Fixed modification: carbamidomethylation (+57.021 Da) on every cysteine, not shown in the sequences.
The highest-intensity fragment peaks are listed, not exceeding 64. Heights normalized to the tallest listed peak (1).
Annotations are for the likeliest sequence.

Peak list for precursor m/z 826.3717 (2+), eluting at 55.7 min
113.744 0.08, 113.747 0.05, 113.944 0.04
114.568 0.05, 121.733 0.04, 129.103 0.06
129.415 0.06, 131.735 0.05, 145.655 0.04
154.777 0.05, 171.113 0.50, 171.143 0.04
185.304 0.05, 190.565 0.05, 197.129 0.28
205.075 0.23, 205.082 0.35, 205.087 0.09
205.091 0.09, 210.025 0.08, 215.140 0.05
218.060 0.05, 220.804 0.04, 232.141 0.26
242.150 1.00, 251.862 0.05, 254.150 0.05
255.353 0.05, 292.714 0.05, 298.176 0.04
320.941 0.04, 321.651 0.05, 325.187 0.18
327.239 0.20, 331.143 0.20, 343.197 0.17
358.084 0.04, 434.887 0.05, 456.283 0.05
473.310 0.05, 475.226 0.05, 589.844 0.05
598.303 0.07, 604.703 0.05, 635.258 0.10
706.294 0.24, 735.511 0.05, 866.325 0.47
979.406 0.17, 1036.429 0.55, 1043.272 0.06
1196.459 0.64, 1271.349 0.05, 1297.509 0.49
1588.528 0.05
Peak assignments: 171.113 -> b_2, 197.129 -> LT-H2O internal, 215.140 -> LT internal, 218.060 -> CG internal, 232.141 -> y_2, 242.150 -> b_3, 331.143 -> CGL internal, 343.197 -> GALT internal, 456.283 -> b_5, 475.226 -> y_4, 598.303 -> b_6-H2O, 635.258 -> y_5, 706.294 -> y_6, 866.325 -> y_7, 979.406 -> y_8, 1036.429 -> y_9, 1196.459 -> y_10, 1297.509 -> y_11
Proposed peptides:
- LGALTCGLCACNEGR: 0.99
Elemental formula: C64H110N22O23S3 | Error: +0.7 ppm | Explained intensity: 66% | Bond coverage: 11 of 14 | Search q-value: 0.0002 | Precursor neutral mass: 1650.729 Da | Residues the ladder does not order: L1-G2, N12-E13, G14-R15

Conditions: The protein sample was treated with trypsin for digestion. The instrument used was Q Exactive.